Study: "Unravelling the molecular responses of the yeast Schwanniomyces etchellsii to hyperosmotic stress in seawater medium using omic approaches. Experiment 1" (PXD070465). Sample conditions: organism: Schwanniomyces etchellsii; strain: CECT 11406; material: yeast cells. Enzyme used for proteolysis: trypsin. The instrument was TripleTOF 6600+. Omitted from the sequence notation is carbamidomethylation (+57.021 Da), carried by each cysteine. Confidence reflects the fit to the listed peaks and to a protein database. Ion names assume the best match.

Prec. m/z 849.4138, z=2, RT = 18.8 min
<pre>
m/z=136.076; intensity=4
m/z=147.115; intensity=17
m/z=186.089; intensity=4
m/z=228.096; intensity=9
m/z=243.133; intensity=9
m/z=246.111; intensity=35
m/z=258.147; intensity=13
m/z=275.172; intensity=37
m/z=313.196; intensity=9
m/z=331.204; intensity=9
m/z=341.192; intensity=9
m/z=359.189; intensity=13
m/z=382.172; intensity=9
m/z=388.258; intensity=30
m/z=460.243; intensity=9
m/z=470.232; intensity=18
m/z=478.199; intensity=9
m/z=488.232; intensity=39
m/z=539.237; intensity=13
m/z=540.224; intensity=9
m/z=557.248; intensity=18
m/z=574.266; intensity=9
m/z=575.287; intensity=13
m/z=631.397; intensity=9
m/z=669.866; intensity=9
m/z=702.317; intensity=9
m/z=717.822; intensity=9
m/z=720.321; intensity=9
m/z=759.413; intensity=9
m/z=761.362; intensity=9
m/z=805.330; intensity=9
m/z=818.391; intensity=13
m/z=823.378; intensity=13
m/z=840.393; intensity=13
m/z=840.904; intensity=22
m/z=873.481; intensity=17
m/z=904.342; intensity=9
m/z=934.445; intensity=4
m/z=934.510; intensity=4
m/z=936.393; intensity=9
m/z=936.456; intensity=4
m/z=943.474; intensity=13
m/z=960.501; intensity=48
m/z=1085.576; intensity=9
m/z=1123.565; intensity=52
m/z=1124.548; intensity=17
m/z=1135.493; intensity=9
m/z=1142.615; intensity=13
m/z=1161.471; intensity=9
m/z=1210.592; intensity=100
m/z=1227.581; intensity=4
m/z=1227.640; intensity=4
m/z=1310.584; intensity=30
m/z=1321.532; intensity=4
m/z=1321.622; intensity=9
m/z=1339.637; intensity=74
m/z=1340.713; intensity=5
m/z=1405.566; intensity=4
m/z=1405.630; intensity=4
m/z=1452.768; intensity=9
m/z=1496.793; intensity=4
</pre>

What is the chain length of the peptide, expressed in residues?
Length: 15 residues.

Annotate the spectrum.
- 136.076: Y immonium
- 147.115: y1
- 228.096: b3-H2O
- 243.133: int LE
- 246.111: b3
- 258.147: y2-NH3
- 275.172: y2
- 359.189: b4
- 388.258: y3
- 460.243: a5
- 470.232: b5-H2O
- 488.232: b5
- 557.248: b6-H2O
- 720.321: b7-H2O
- 759.413: y6
- 761.362: y13-H2O 2+
- 840.393: prec-H2O 2+
- 840.904: prec-NH3 2+
- 873.481: y7
- 943.474: y8-NH3
- 960.501: y8
- 1123.565: y9
- 1210.592: y10
- 1310.584: b12
- 1321.622: y11-H2O
- 1339.637: y11
- 1405.630: b13-H2O

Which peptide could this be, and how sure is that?
TGSLESYSNEEILQK 0.99